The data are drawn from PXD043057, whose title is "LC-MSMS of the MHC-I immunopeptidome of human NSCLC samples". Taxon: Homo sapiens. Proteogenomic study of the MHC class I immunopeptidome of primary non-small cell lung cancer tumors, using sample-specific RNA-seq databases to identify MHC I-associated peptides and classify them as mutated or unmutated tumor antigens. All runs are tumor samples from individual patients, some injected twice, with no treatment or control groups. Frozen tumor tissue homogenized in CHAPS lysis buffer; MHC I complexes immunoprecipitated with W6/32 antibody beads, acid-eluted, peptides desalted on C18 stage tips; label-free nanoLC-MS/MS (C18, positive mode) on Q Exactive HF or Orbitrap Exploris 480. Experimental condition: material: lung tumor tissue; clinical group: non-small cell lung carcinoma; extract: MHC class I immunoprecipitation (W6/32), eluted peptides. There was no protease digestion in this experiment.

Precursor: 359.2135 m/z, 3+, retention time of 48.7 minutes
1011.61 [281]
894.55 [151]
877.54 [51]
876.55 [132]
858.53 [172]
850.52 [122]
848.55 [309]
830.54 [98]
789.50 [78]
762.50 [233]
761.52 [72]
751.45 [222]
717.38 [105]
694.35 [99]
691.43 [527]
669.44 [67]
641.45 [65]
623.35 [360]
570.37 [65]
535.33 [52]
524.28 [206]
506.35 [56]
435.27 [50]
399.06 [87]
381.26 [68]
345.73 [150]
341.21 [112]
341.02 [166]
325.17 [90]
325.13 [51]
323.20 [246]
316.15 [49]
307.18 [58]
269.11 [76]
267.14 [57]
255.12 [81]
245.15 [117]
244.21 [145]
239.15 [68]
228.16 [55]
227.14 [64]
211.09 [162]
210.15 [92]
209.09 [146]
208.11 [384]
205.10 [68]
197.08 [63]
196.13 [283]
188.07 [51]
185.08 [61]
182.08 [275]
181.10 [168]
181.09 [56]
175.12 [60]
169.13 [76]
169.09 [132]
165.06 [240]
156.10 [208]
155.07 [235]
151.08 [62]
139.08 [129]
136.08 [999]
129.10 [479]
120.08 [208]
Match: QPVKVRVSY - 99%
Modifications: none
Molecular formula: C49H82N14O13
Monoisotopic mass: 1074.6186 Da
Precursor mass error: +0.1 ppm
Intensity explained: 39%
From protein: Pre-mRNA-processing-splicing factor 8 (PRPF8, Q6P2Q9)
Location: 439-447
Organism: Homo sapiens
Observed mass: 1074.619 Da
Residues whose order the peaks leave open: Q1-P2, R6-V7
Peak assignments: 136.08 -> Imm-Y, 182.08 -> y1, 208.11 -> b2-18, 209.09 -> b2-17, 269.11 -> y2, 307.18 -> b3-18, 345.73 -> b6-18^2+, 435.27 -> b4-18, 524.28 -> y4, 535.33 -> b5-17, 623.35 -> y5, 691.43 -> b6-17, 751.45 -> y6, 850.52 -> y7, 876.55 -> b8-18, 894.55 -> b8